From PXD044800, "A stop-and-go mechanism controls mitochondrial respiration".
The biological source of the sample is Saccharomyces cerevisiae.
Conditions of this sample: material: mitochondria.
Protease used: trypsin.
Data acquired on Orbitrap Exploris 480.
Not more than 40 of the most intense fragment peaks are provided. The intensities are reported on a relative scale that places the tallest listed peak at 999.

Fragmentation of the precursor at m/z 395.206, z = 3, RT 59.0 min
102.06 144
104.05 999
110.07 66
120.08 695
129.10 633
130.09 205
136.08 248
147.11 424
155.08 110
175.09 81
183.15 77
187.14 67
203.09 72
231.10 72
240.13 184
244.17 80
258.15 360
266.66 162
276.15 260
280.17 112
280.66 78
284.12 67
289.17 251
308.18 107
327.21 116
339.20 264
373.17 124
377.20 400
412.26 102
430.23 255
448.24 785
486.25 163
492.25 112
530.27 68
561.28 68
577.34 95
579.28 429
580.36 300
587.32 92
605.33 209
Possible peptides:
* FKESLMATEK [almost certain, 99%]
Cleavages seen: 6 of 9; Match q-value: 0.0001; Protein's organism: Saccharomyces cerevisiae; Neutral mass: 1182.596 Da; Order not fixed by the main ion series: F1-S4
Ions assigned:
102.06 144 E immonium
104.05 999 M immonium
110.07 66 ?
120.08 695 F immonium
129.10 633 y1-18
130.09 205 y1-17
136.08 248 ?
147.11 424 y1
155.08 110 ?
175.09 81 internal MA-28
183.15 77 ?
187.14 67 ?
203.09 72 internal MA
231.10 72 internal TE
240.13 184 ?
244.17 80 ?
258.15 360 y2-18
266.66 162 ?
276.15 260 y2
280.17 112 ?
280.66 78 ?
284.12 67 ?
289.17 251 ?
308.18 107 ?
327.21 116 ?
339.20 264 ?
373.17 124 ?
377.20 400 y3
412.26 102 ?
430.23 255 y4-18
448.24 785 y4
486.25 163 ?
492.25 112 b4
530.27 68 ?
561.28 68 y5-18
577.34 95 a5
579.28 429 y5
580.36 300 ?
587.32 92 b5-18
605.33 209 b5